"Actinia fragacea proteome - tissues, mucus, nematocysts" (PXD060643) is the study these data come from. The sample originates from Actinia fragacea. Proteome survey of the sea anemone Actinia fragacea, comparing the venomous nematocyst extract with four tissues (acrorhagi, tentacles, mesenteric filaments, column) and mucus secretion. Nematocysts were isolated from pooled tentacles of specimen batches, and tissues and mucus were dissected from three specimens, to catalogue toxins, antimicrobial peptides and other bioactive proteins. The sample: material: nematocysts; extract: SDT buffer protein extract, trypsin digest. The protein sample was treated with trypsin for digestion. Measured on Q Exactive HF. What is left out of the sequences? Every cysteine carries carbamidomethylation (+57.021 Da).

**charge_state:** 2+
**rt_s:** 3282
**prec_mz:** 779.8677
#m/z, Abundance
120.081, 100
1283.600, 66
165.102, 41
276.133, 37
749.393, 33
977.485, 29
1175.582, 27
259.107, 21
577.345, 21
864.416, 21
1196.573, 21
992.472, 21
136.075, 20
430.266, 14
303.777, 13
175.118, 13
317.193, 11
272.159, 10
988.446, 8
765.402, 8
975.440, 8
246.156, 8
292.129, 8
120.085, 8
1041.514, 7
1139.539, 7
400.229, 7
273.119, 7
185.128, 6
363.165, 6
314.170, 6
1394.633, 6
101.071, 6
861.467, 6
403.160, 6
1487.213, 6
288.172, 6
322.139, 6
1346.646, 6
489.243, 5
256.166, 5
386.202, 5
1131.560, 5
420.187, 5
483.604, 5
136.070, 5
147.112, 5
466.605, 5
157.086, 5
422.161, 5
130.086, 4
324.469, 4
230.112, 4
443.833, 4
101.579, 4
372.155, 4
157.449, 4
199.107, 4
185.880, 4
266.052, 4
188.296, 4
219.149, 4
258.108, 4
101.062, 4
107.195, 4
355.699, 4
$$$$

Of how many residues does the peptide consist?
Length: 14 residues.

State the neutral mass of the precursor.
1557.721 Da, i.e. (m/z − 1.00728) × 2.

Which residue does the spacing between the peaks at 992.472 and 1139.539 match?
They sit 147.067 apart, and that matches phenylalanine (F) (residue mass 147.068).

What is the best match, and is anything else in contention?
FQSGFQDGDFIAAR - firm, 99%

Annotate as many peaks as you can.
[(175.118, "y1+"), (246.156, "y2+"), (317.193, "y3+"), (577.345, "y5+"), (749.393, "y7+"), (864.416, "y8+"), (992.472, "y9+"), (1139.539, "y10+"), (1196.573, "y11+"), (1283.600, "y12+"), (276.133, "b2+"), (363.165, "b3+"), (420.187, "b4+"), (1394.633, "y13-NH3+"), (259.107, "b2-NH3+"), (403.160, "b4-NH3+"), (185.128, "internal IA"), (256.166, "internal IAA"), (273.119, "internal QSG"), (292.129, "internal SGF"), (101.071, "Q immonium"), (120.081, "F immonium")]

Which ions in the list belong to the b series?
b2, b3 and b4.